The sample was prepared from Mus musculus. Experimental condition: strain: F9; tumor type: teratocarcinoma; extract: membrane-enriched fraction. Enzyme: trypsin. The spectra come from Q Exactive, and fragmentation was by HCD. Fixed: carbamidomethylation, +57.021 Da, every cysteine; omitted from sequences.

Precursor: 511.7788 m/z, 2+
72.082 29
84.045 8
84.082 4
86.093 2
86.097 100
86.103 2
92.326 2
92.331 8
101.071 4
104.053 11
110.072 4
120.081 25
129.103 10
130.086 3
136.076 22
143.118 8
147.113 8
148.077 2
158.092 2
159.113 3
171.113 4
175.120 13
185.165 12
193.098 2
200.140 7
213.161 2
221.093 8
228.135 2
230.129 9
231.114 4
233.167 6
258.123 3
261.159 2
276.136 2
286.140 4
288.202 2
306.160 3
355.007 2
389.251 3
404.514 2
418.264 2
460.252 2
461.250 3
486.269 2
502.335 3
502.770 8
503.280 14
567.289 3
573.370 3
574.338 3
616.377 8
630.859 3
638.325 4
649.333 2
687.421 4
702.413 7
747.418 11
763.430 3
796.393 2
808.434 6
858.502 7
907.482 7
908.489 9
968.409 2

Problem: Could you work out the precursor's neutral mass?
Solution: 1021.543 Da, obtained as 2 × (m/z − 1.00728).

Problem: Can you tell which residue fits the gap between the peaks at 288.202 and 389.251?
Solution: For a gap of 101.049, the match is threonine (T), with residue mass 101.048.

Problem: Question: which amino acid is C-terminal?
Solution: Arginine, R.

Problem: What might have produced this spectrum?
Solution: QFMLNTLR - confident, 98%

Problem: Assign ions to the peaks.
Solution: 86.097 [Imm-L/I], 120.081 [Imm-F], 175.120 [y1], 104.053 [Imm-M], 747.418 [y6], 616.377 [y5], 502.770 [p-H2O++], 84.045 [Imm-Q-NH3], 200.140 [internal-LN-CO], 101.071 [a1], 258.123 [b2-H2O], 389.251 [y3], 486.269 [y4-NH3], 228.135 [internal-LN], 288.202 [y2], 158.092 [y1-NH3], 276.136 [b2]
Likely co-fragmented peptide: YGVEALTLR, 2+, precursor 511.29. Ions: 221.093 [b2], 502.335 [y4], 573.370 [y5], 702.413 [y6], 858.502 [y8]